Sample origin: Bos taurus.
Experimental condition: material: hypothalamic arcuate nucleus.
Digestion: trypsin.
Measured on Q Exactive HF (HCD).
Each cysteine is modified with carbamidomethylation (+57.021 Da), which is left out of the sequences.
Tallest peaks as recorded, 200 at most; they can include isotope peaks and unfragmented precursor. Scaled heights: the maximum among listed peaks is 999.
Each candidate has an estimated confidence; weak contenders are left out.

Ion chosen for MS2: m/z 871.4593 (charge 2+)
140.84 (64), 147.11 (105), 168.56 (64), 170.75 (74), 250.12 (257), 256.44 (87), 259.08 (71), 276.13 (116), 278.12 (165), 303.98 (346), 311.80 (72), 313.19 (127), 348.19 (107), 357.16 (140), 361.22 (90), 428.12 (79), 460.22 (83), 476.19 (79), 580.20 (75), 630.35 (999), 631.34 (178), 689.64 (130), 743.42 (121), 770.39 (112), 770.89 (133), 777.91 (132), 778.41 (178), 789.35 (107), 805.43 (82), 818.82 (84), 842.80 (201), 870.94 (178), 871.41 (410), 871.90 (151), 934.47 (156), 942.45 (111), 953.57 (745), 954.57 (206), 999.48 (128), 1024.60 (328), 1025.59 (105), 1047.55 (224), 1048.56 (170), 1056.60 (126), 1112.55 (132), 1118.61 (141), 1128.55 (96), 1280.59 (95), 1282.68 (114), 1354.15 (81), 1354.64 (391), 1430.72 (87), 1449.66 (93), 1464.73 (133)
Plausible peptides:
- LAQM[+15.9949]EEAPLLPGESIK | probable, 90%
Formula: C76H128N18O26S
Theoretical neutral mass: 1740.8968 Da
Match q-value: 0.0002
Source protein: phosphatidylinositol-3,5-bisphosphate 3-phosphatase (MTMR1, A0AAA9SLC8)
Residues: 149-164
Taxon: Bos taurus
Precursor neutral mass: 1740.904 Da
Fragment assignments: 147.11: y1, 313.19: b3, 460.22: b4, 630.35: y6, 631.34: y6 M+1, 743.42: y7, 770.39: y14-H2O++, 770.89: y14-NH3++, 789.35: b7, 953.57: y9, 954.57: y9 M+1, 999.48: b9, 1024.60: y10, 1112.55: b10, 1282.68: y12